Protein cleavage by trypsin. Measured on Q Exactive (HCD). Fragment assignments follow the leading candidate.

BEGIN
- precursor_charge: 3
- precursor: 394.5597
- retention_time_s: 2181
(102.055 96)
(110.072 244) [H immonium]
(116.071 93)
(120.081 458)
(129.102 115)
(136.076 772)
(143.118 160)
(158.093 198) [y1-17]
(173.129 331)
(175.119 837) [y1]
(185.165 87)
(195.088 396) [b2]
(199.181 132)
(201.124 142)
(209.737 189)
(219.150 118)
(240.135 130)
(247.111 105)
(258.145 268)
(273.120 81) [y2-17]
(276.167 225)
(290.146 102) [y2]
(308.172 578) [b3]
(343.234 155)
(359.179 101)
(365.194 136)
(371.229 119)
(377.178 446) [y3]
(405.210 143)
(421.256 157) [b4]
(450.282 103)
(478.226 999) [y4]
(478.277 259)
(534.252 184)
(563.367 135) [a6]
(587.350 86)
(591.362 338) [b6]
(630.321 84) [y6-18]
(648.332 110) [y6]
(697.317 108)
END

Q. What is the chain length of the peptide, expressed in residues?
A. 11 residues.

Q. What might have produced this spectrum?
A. GHLLLGITSDR, high, 99%

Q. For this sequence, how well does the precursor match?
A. Error in ppm: +0.7 (calculated m/z 394.5594).

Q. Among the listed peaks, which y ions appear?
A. y1, y2, y3, y4 and y6.